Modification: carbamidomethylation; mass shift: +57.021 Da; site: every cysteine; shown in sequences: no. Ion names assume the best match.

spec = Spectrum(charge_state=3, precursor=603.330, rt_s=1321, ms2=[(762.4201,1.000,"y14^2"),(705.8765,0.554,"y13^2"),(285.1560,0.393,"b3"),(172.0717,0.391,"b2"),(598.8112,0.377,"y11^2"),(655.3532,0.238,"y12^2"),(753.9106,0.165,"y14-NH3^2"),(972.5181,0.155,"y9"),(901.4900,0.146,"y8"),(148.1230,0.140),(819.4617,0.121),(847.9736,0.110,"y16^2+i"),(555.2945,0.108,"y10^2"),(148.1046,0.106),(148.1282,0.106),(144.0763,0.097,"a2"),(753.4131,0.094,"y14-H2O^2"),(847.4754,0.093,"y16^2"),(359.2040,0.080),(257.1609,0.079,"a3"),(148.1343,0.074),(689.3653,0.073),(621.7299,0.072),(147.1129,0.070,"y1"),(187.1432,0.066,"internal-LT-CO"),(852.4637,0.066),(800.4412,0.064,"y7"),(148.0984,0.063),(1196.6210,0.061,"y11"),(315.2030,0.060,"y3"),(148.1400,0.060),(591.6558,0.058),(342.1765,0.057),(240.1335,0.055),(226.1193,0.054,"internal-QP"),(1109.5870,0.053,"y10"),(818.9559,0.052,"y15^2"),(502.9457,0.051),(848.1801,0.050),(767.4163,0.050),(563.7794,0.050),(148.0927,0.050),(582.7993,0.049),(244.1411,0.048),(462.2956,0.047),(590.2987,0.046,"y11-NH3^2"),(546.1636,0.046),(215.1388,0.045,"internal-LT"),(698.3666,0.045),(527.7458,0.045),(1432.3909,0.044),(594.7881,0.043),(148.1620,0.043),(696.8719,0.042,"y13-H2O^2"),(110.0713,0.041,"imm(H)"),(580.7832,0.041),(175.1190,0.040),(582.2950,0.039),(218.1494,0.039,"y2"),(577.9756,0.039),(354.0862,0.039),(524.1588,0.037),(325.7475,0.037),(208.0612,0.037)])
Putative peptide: NGILTISHATSNRQPAK, near certain, 99%
Modifications: none
Theoretical neutral mass: 1806.9700 Da
Protein: Arf-GAP with SH3 domain, ANK repeat and PH domain-containing protein 1 (ASAP1, Q9ULH1)
Taxon: Homo sapiens
Measured neutral mass: 1806.968 Da

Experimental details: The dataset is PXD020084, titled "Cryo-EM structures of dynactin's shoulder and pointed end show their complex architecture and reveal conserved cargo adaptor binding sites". The origin of the sample is Homo sapiens. Structural study of the dynactin complex combining cryo-EM with crosslinking mass spectrometry to build models of the shoulder and pointed end. Purified dynactin was crosslinked with BS3, digested, and crosslinked peptides were enriched by strong cation exchange and size exclusion chromatography fractionation before LC-MS/MS; crosslinks support subunit assignment. Experimental condition: run type: fraction series; material: purified dynactin complex from brain; treatment: BS3 crosslinking; dose: 1.5 mM BS3; time: 2 hours crosslinking at 4 °C; extract: strong cation exchange crosslink enrichment; fraction: SCX fractions 20-21. The digest was prepared with trypsin. Recorded on Orbitrap Fusion Lumos.